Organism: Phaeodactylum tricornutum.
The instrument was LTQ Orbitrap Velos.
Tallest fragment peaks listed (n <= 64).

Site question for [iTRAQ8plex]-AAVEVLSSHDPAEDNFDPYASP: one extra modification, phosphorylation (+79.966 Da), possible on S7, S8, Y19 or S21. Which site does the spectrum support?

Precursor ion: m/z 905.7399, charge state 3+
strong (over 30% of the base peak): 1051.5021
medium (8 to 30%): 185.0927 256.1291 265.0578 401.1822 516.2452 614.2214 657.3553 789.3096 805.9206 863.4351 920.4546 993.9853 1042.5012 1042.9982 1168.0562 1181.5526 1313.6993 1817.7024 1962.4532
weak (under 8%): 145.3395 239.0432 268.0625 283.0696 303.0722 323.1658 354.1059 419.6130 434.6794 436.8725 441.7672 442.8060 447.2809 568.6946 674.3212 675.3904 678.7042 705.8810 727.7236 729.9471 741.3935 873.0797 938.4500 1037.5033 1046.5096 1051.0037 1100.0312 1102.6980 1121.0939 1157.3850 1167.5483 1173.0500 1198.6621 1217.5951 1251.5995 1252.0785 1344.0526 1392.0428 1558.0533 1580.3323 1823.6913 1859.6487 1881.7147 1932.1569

The modification is placed on S21, which gives [iTRAQ8plex]-AAVEVLSSHDPAEDNFDPYAS[Phospho]P. The ion evidence from y2 at 283.0696, y3 at 354.1059 and b19^2 at 1181.5526 matches a modified S21 and not a modification on Y19. Putting the modification on S21 matches y5 at 614.2214, b16^2 at 993.9853 and b17^2 at 1051.5021; putting it on S8 does not. There is a fit between y5 at 614.2214, b16^2 at 993.9853 and b17^2 at 1051.5021 and S21, and none between y5 at 614.2214, b16^2 at 993.9853 and b17^2 at 1051.5021 and S7.

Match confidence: near certain, 99%
Labelled peaks: y2 = 283.0696, y3 = 354.1059, y5 = 614.2214, b2 = 447.2809, b4 = 675.3904, b9 = 1198.6621, b10 = 1313.6993, b10^2 = 657.3553, b11^2 = 705.8810, b12^2 = 741.3935, b13^2 = 805.9206, b14^2 = 863.4351, b15^2 = 920.4546, b16^2 = 993.9853, b17^2 = 1051.5021, b18^2 = 1100.0312, b19^2 = 1181.5526, y2-H3PO4 = 185.0927, y2-H2O = 265.0578, y3-H3PO4 = 256.1291, y5-H3PO4 = 516.2452, b17-H2O^2 = 1042.5012, b17-NH3^2 = 1042.9982, b19-NH3^2 = 1173.0500, b21-H3PO4^2 = 1251.5995, precursor-H3PO4^3 = 873.0797, internal AS[Phospho] = 239.0432